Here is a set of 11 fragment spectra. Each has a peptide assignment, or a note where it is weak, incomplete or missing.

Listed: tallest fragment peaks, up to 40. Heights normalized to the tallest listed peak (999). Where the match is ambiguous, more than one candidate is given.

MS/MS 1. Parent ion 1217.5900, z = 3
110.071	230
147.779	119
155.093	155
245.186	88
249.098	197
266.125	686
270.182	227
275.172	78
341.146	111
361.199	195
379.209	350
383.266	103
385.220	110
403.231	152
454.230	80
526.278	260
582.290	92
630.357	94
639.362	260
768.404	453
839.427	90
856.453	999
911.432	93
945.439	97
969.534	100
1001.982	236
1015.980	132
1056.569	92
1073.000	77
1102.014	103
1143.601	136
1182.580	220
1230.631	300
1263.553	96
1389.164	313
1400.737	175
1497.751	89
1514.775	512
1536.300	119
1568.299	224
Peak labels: no assignments
Sequence: none found

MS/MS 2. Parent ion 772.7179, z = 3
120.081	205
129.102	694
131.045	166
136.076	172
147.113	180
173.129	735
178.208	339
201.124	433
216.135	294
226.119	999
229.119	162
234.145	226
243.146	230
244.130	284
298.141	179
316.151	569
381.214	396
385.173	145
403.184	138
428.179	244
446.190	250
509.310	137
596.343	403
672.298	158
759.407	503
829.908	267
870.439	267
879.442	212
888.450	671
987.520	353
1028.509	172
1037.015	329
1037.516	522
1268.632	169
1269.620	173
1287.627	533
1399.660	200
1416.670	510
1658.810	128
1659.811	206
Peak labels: F immonium (120.08); y1-H2O (129.10); Y immonium (136.08); y1 (147.11); internal IS-CO (173.13); internal IS (201.12); y2-H2O (216.14); internal DI (229.12); y2 (234.15); internal NK (243.15); internal ISD-H2O (298.14); internal ISD (316.15); y3 (381.21); y4 (509.31); y5 (596.34); y6 (759.41); y14^2 (829.91); y7-H2O (870.44); y15^2 (879.44); y7 (888.45); y8 (987.52); y18^2 (1037.02); y18^2+i (1037.52); y11-H2O (1269.62); y11 (1287.63); y12 (1416.67); y14 (1658.81); y14+i (1659.81)
Sequence: (ac)-SISDIVNKEGNEVEYSKFSK selected as M+1
Match confidence: 0.99
Cleavages seen: 13 of 19

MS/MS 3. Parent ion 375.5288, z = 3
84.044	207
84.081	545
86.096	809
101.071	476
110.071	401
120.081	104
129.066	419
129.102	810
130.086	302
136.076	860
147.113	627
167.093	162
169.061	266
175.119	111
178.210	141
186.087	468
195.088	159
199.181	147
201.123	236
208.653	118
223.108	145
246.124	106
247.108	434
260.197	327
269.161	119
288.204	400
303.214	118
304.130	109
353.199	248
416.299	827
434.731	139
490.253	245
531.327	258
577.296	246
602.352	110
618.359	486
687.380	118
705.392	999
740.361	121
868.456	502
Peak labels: no assignments
Sequence: not identified

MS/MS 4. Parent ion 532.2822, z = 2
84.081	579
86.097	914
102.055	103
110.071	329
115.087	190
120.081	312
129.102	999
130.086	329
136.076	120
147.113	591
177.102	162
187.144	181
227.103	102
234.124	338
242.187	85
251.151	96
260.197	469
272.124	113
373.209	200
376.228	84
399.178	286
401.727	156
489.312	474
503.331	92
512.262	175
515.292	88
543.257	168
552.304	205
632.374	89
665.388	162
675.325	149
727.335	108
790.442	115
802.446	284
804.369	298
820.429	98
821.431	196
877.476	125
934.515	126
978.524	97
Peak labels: K-NH3 immonium (84.08); L/I immonium (86.10); E immonium (102.06); y1-H2O (129.10); y1-NH3 (130.09); Y immonium (136.08); y1 (147.11); y2-H2O (242.19); y2 (260.20); b3 (399.18); b4 (512.26); y4 (552.30); y5 (665.39); b5 (675.33); b6 (804.37)
Sequence: (ac)-LQN(deam)LYELK
Match confidence: 0.75
Other candidates: (ac)-LQ(deam)NLYELK (prob. 0.15)
These differ only in where the modification sits.

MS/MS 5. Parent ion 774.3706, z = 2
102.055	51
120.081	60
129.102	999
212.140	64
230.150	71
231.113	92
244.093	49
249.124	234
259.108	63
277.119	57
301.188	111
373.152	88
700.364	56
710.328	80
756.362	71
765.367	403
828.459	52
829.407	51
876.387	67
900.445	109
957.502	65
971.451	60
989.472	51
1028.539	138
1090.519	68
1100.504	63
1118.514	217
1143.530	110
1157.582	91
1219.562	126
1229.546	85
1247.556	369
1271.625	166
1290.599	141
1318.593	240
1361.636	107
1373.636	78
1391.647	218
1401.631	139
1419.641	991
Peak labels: no assignments
Sequence: not identified

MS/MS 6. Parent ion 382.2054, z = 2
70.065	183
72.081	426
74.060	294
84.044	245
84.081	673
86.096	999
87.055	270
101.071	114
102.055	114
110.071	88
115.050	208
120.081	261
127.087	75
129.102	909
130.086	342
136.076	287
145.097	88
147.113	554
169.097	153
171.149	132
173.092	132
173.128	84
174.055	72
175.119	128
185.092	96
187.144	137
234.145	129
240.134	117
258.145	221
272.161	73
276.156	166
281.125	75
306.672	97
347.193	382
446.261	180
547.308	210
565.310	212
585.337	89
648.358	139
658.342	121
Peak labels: V immonium (72.08); T immonium (74.06); E-H2O immonium (84.04); K-NH3 immonium (84.08); E immonium (102.06); y1-H2O (129.10); y1-NH3 (130.09); y1 (147.11); y2-H2O (258.15); internal TVA (272.16); y2 (276.16); y3 (347.19); y4 (446.26); y5 (547.31); y6 (648.36)
Sequence: (ac)-ATTVAEK selected as M+2
Match confidence: 0.90
Cleavages seen: 6 of 6

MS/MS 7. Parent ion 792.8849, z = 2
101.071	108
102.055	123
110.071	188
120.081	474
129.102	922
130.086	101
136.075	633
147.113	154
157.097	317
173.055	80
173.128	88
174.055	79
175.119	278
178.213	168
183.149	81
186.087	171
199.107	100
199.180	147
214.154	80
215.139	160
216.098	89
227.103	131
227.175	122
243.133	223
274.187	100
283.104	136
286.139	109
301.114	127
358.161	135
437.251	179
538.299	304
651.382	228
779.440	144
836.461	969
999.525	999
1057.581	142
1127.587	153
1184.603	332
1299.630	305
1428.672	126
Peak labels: Q immonium (101.07); E immonium (102.06); Y immonium (136.08); internal DG (173.06); y1 (175.12); internal GQ (186.09); internal LT (215.14); y2 (274.19); internal DGQ (301.11); y3 (437.25); y4 (538.30); y5 (651.38); y6 (779.44); y7 (836.46); y8 (999.53); y9 (1127.59); y10 (1184.60); y11 (1299.63); y12 (1428.67)
Sequence: (ac)-LEDGQYGQLTYVR selected as M+1
Match confidence: 0.90
Cleavages seen: 12 of 12

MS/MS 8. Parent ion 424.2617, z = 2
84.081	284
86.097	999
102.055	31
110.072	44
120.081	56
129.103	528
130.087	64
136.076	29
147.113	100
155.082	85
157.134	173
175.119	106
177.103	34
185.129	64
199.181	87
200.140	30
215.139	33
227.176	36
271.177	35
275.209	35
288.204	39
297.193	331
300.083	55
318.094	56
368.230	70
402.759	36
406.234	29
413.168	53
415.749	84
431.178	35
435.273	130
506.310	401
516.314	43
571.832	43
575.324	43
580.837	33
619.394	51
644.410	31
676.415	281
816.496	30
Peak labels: no assignments
Sequence: unknown

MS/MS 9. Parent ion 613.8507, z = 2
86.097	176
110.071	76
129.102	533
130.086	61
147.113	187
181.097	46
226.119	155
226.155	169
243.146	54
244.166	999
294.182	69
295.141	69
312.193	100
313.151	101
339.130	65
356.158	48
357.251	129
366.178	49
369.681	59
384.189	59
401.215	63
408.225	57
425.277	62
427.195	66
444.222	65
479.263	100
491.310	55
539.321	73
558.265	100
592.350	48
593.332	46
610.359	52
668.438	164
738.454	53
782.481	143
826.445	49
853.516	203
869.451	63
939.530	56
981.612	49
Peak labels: no assignments
Sequence: no reliable match

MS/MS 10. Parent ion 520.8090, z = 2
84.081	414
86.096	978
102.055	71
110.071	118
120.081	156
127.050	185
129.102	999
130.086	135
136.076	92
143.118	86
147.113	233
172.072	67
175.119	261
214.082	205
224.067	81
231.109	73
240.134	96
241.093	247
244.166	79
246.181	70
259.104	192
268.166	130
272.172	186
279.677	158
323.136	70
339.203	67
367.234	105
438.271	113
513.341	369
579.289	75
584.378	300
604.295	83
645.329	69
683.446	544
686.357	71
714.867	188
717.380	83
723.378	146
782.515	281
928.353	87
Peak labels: no assignments
Sequence: no peptide assigned

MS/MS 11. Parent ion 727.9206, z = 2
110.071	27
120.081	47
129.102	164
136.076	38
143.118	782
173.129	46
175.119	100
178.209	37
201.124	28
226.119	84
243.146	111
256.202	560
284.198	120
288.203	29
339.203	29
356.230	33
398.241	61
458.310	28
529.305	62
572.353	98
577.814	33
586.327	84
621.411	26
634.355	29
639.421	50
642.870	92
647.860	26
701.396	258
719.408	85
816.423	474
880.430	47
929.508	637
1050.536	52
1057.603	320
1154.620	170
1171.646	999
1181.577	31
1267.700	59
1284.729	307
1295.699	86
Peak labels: no assignments
Sequence: unidentified

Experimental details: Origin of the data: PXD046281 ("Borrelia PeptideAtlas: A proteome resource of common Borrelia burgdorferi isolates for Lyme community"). Organism: Borreliella burgdorferi. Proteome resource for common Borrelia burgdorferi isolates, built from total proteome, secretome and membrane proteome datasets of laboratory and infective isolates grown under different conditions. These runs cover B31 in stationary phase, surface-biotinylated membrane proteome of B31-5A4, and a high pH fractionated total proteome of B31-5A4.